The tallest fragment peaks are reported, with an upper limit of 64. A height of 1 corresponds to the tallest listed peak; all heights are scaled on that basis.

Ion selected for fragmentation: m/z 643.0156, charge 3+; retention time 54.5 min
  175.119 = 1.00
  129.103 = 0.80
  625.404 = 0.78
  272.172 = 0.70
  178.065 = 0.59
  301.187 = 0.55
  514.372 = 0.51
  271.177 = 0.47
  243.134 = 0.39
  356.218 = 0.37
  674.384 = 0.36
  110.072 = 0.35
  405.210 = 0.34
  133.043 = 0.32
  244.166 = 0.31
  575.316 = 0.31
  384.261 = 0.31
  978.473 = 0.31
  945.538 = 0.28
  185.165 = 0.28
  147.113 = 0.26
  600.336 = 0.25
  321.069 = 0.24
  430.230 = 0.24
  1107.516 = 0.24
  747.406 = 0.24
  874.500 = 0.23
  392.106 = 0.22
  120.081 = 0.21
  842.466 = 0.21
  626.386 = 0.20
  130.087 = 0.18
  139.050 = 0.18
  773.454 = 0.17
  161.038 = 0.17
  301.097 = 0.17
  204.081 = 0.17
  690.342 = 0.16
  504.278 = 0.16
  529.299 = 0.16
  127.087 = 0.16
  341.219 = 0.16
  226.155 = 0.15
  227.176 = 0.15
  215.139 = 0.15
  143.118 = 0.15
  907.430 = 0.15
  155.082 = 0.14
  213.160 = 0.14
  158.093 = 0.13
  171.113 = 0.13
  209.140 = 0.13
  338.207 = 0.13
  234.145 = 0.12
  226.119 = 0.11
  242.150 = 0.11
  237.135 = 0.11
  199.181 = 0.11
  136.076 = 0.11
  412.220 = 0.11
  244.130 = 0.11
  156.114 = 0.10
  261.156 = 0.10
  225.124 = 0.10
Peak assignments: y1-18 = 129.103, y1 = 147.113, y1-17 = 130.087, y7 = 690.342, a2 = 143.118, b2 = 171.113, y2 = 234.145, b5 = 412.220
Putative peptide: LGGPSASLRPLTSPSANSSK
Confidence: 90%
Theoretical neutral mass: 1926.0171 Da
Intensity explained: 12%
Bonds covered: 5 of 19
Neutral mass: 1926.025 Da
Order not shown by the fragments: L1-G2, G3-S5, A6-S13, P14-S18
Probable second peptide in the scan: C(cam)C(cam)AADDKEAC(cam)FAVEGPK, 3+, precursor 643.27. Ions: y2 = 244.166, y3 = 301.187, b2 = 321.069, b3 = 392.106, y4 = 430.230, y5 = 529.299, y6 = 600.336, y7 = 747.406, y8 = 907.430, y9 = 978.473, y10 = 1107.516

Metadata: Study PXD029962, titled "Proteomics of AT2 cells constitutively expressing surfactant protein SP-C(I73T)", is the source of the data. The sample was obtained from Mus musculus. Sample conditions: strain: C57BL/6J; material: isolated lung alveolar type 2 cells; genotype: Sftpc I73T knock-in (I73T/CreERT). Enzymatic digestion was performed using trypsin. These are HCD spectra acquired on Q Exactive HF.